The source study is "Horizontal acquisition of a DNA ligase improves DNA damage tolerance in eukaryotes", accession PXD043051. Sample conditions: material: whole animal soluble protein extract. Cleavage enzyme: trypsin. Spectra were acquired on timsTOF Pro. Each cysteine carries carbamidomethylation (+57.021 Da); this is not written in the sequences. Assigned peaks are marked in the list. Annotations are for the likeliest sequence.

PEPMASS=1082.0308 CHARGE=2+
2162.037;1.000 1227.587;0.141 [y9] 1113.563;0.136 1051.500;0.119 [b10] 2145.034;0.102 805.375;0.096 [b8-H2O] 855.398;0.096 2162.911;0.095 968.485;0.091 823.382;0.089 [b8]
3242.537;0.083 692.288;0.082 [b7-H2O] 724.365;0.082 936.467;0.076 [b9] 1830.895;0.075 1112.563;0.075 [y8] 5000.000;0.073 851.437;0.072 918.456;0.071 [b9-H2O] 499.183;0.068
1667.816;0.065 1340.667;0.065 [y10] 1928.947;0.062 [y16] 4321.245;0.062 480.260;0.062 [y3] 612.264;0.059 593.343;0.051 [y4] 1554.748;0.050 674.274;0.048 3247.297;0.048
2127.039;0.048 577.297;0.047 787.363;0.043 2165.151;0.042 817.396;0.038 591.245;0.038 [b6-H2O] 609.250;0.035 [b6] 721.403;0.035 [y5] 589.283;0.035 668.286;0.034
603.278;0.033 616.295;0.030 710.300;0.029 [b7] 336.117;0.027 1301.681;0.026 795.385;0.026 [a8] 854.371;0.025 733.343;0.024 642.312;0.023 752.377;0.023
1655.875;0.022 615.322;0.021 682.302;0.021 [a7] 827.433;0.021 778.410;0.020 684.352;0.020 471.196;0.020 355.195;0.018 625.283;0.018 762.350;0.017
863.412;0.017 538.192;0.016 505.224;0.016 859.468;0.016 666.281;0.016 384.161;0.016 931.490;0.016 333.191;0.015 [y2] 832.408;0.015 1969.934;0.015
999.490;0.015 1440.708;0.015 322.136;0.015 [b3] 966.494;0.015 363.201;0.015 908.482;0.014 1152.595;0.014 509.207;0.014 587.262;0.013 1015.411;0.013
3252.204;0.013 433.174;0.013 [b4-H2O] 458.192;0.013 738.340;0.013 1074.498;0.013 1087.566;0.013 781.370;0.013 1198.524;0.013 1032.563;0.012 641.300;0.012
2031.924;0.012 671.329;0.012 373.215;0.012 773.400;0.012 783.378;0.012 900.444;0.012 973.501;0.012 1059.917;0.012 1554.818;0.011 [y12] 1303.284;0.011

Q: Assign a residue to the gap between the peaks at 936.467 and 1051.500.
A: Gap 115.033: aspartate (D), residue mass 115.027.

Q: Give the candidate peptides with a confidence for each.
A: YASEGTTLLDPYMQIFWK
Probability: 0.99